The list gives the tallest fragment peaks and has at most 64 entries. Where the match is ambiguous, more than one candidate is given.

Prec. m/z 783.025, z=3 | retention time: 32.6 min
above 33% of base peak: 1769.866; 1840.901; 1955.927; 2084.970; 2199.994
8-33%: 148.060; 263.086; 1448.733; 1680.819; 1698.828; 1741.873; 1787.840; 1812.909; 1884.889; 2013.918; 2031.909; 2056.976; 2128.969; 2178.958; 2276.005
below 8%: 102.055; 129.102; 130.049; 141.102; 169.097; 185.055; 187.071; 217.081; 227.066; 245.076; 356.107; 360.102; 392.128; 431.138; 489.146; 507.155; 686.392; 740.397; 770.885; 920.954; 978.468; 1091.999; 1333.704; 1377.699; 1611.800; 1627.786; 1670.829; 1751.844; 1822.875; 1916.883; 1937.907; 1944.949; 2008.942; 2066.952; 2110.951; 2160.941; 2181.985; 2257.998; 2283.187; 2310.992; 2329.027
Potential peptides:
1. APGGGGKRYRAVYDYSAADEDE (99%)
Mods: none
Chemical formula: C100H147N29O37
Calculated monoisotopic mass: 2346.0513 Da
Bond coverage: 11 of 21
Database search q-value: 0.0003
Protein match: LIM and SH3 domain protein 1 (LASP1, Q3B7M5)
Protein's organism: Bos taurus
Measured neutral mass: 2346.053 Da
Peak identities:
* 102.055 = E immonium
* 130.049 = y1-18
* 141.102 = a2
* 148.060 = y1
* 169.097 = b2
* 187.071 = internal-AD
* 245.076 = y2-18
* 263.086 = y2
* 360.102 = internal-DED
* 392.128 = y3
* 431.138 = internal-ADED
* 489.146 = y4-18
* 507.155 = y4
* 920.954 = b18^2+
* 978.468 = b19^2+
* 1333.704 = b13
* 1448.733 = b14
* 1611.800 = b15
* 1670.829 = a16
* 1680.819 = b16-18
* 1698.828 = b16
* 1741.873 = a17
* 1751.844 = b17-18
* 1769.866 = b17
* 1812.909 = a18
* 1822.875 = b18-18
* 1840.901 = b18
* 1937.907 = b19-18
* 1955.927 = b19
* 2056.976 = a20
* 2066.952 = b20-18
* 2084.970 = b20
* 2160.941 = y20-18
* 2178.958 = y20
* 2181.985 = b21-18
* 2199.994 = b21
* 2257.998 = y21-18
* 2276.005 = y21

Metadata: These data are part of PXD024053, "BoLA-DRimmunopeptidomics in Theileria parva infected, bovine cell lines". Sample origin: Bos taurus. Digestion: none; peptides measured without protease treatment.